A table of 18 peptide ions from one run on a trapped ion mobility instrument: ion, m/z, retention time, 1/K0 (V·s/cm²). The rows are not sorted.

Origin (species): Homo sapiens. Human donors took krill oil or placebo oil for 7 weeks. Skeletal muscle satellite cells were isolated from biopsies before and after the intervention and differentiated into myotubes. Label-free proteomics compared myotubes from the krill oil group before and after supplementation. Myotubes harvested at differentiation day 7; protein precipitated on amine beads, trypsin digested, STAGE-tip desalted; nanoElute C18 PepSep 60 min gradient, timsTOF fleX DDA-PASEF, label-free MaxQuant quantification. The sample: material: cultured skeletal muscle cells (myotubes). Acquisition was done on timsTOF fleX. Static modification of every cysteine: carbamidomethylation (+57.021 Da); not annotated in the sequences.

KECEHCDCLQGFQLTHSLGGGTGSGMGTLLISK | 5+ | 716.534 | 35.3 min | 0.899
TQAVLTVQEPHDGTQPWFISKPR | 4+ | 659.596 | 30.6 min | 0.868
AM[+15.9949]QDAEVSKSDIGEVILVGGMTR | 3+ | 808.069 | 34.7 min | 0.876
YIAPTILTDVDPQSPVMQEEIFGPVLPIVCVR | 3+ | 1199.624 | 62.2 min | 1.033
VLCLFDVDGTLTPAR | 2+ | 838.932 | 45.0 min | 0.974
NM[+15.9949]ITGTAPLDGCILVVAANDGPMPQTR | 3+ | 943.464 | 44.7 min | 1.040
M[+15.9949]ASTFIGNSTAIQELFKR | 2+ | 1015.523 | 41.9 min | 1.150
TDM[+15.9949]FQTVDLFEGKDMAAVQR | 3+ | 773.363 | 35.6 min | 0.862
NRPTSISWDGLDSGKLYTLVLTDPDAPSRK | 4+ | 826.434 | 41.5 min | 0.945
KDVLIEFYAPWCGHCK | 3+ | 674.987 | 34.4 min | 0.854
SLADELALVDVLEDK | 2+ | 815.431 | 55.1 min | 0.974
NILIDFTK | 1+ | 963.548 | 33.3 min | 1.270
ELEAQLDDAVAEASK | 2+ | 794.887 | 29.7 min | 0.948
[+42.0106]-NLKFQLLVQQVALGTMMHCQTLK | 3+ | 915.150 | 65.5 min | 0.905
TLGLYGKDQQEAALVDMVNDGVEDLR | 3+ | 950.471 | 47.9 min | 0.925
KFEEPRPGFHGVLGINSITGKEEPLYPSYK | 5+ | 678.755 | 31.6 min | 0.897
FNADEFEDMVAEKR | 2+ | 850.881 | 30.9 min | 0.981
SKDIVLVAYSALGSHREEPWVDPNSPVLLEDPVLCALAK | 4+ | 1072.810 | 54.9 min | 0.971